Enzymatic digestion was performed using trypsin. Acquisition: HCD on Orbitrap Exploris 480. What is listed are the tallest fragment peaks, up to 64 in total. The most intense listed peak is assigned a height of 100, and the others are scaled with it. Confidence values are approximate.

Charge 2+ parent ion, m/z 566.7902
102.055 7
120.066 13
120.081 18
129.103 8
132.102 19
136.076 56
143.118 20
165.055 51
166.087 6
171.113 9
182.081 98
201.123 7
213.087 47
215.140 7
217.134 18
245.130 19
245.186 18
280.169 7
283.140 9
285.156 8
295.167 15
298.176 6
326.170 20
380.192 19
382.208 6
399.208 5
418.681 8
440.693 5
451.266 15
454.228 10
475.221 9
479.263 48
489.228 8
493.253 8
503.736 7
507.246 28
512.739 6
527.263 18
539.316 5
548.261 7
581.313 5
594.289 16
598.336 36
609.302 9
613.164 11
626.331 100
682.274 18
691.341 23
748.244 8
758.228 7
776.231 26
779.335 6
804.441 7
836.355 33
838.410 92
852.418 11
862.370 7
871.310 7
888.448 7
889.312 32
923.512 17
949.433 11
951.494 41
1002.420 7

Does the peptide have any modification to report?
No modification to report.

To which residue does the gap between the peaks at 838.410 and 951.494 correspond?
The two peaks differ by 113.084; this matches leucine or isoleucine (L/I), residue mass 113.084.

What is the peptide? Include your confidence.
  FPPGQVPDIY, 99%

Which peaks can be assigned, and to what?
120.081 [imm. F]; 136.076 [imm. Y]; 182.081 [y1]; 213.087 [internal PD]; 217.134 [a2]; 245.130 [b2]; 283.140 [internal PGQ]; 285.156 [internal GQV]; 295.167 [y2]; 326.170 [internal PDI]; 380.192 [internal PPGQ]; 382.208 [internal PGQV]; 399.208 [b4]; 479.263 [internal PPGQV]; 507.246 [y4]; 527.263 [b5]; 594.289 [internal PGQVPD]; 598.336 [a6]; 609.302 [b6-17]; 626.331 [b6]; 838.410 [b8]; 888.448 [y8]; 951.494 [b9]